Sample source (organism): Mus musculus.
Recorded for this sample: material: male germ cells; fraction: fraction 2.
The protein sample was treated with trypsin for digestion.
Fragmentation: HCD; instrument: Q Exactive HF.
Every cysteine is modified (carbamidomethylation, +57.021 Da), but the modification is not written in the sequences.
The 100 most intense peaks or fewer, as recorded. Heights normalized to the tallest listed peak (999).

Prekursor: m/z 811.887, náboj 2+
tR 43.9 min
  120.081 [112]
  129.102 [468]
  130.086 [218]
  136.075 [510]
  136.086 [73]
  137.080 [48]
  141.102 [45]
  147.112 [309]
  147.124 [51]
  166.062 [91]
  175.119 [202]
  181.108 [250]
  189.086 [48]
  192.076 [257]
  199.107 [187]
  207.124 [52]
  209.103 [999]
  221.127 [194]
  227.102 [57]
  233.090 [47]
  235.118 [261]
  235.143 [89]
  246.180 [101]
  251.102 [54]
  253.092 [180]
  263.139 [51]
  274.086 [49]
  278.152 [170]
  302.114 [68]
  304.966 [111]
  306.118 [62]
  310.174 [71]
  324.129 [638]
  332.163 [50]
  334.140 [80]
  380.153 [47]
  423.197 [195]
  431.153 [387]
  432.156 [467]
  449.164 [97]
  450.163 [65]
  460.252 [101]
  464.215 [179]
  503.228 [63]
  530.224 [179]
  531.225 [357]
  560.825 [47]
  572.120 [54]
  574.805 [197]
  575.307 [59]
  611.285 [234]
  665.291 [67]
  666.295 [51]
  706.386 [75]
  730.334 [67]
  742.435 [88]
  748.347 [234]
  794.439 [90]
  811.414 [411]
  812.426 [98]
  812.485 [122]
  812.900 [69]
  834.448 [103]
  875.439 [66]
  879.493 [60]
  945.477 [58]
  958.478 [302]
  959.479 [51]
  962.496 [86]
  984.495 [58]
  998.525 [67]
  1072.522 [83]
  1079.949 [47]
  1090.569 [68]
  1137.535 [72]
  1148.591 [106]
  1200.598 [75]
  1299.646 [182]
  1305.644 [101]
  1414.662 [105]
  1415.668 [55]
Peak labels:
147.112  y1+ +K
278.152  y2+ +M
464.215  y4+ +GE
611.285  y5+ +F
748.347  y6+ +H
958.478  y8+ +PL
1072.522  y9+ +N
1299.646  y11+ +VQ
1414.662  y12+ +D
209.103  b2+ +AH
324.129  b3+ +D
423.197  b4+ +V
875.439  b8+
129.102  y1-H2O+
130.086  y1-NH3+
730.334  y6-H2O+
306.118  b3-H2O+
181.108  a2+
253.092  internal HD
334.140  internal FGE
120.081  imm F
959.479  y8+ isotope
1415.668  y12+ isotope
Ranked matches: {"AHDVQNPLHFGEMK": "99%"}
Elemental formula: C71H107N21O21S | Cleavages seen: 10 of 13 | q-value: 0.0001 | Observed mass: 1621.759 Da | Residues whose order the peaks leave open: A1-H2, P7-L8, G11-E12